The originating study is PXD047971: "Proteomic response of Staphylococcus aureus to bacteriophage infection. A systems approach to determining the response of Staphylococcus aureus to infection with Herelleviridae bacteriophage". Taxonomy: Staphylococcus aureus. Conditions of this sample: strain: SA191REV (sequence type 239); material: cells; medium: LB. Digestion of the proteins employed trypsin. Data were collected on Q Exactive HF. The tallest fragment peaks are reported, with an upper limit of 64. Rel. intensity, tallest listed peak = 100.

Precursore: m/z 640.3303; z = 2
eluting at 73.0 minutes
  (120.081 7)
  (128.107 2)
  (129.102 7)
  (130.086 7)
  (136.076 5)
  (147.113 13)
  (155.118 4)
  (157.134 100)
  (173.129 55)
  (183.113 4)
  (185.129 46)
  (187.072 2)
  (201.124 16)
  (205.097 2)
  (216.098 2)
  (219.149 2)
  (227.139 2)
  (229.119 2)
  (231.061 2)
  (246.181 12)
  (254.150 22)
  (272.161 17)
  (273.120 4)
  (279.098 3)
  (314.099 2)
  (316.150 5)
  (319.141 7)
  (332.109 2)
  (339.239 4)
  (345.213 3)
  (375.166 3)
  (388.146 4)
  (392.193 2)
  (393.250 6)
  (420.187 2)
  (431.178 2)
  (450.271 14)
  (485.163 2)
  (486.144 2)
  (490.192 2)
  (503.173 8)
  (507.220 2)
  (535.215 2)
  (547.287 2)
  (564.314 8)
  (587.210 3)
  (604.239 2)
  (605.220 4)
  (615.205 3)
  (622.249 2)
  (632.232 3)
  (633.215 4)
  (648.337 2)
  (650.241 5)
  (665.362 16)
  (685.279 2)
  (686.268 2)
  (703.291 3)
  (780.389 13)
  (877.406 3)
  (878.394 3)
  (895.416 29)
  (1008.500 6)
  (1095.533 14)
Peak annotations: y1 = 147.113, y2 = 246.181, y3 = 393.250, y4 = 450.271, y5 = 564.314, y6 = 665.362, y7 = 780.389, y8 = 895.416, y9 = 1008.500, y10 = 1095.533, b2 = 185.129, b3 = 272.161, y1-H2O = 129.102, y1-NH3 = 130.086, y5-NH3 = 547.287, y6-NH3 = 648.337, y8-H2O = 877.406, y8-NH3 = 878.394, b3-H2O = 254.150, a2 = 157.134, int LS-CO = 173.129, int LS-H2O = 183.113, int LS = 201.124, int GF = 205.097, int TN = 216.098, int LD = 229.119, int DD = 231.061, int TNG = 273.120, int DDT-H2O = 314.099, int SLD = 316.150, int NGF = 319.141, int DDT = 332.109, int DTNG = 388.146, int TNGF = 420.187, int SLDD = 431.178, F immonium = 120.081
First choice: ALSLDDTNGFVK (very high, 99%)
Molecular formula: C56H90N14O20 | Calculated mass: 1278.6456 Da | Mass error: +0.4 ppm | Cleavages seen: 10 of 11 | Stretches of unproven order: A1-L2